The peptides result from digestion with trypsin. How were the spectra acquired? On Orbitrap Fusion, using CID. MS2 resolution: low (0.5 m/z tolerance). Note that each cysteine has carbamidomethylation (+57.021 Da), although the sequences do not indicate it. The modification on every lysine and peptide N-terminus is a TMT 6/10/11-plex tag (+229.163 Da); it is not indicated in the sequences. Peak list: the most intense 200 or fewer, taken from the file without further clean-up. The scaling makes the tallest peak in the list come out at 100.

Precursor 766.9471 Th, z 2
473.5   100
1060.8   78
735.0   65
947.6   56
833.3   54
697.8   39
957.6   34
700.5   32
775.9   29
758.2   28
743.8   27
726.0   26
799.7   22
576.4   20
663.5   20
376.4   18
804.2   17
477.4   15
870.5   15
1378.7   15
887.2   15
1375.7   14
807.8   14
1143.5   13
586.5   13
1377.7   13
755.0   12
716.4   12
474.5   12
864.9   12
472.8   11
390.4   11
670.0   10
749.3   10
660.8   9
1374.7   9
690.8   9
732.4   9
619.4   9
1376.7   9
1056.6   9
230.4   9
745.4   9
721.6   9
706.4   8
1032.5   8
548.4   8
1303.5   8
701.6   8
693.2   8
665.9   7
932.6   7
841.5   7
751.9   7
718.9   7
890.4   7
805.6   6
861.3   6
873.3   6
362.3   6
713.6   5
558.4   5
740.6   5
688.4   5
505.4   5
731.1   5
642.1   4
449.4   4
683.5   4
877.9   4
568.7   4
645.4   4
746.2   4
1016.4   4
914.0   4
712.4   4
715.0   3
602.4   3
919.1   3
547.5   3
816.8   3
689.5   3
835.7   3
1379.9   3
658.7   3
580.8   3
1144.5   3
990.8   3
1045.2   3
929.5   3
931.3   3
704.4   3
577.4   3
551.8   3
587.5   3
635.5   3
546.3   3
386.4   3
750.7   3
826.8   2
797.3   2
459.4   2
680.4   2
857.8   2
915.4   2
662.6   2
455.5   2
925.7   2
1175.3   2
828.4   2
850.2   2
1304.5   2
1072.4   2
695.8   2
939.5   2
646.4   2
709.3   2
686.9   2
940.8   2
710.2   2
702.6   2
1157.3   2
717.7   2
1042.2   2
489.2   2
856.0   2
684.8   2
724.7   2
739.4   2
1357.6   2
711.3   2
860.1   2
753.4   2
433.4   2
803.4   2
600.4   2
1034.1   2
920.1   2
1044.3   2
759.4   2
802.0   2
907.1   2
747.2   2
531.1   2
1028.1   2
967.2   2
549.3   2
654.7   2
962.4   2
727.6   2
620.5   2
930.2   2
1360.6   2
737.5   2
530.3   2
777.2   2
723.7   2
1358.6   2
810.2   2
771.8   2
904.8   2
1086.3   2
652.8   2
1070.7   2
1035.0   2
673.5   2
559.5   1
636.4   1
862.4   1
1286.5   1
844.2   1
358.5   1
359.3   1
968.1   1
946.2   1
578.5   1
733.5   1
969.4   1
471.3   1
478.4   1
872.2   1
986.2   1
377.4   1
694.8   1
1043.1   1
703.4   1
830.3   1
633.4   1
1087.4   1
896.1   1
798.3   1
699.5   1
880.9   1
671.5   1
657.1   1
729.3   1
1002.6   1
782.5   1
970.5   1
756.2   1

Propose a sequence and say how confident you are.
* CSVSAVNLPK: 0.99

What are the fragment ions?
| m/z | ion |
|---|---|
| 362.3 | a1+ |
| 376.4 | y1+ |
| 377.4 | y1+ isotope |
| 390.4 | b1+ |
| 449.4 | a2+ |
| 459.4 | b2-H2O+ |
| 473.5 | y2+ |
| 474.5 | y2+ isotope |
| 477.4 | b2+ |
| 478.4 | b2+ isotope |
| 548.4 | a3+ |
| 558.4 | b3-H2O+ |
| 559.5 | b3-H2O+ isotope |
| 576.4 | b3+ |
| 577.4 | b3+ isotope |
| 586.5 | y3+ |
| 587.5 | y3+ isotope |
| 635.5 | a4+ |
| 645.4 | b4-H2O+ |
| 646.4 | b4-H2O+ isotope |
| 663.5 | b4+ |
| 700.5 | y4+ |
| 701.6 | y4+ isotope |
| 716.4 | b5-H2O+ |
| 758.2 | p-H2O++ |
| 799.7 | y5+ |
| 833.3 | b6+ |
| 870.5 | y6+ |
| 947.6 | b7+ |
| 957.6 | y7+ |
| 1056.6 | y8+ |
| 1060.8 | b8+ |

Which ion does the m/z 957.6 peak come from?
The ion at m/z 957.6 is y7+, corresponding to the last 7 residues (SAVNLPK), charge 1+.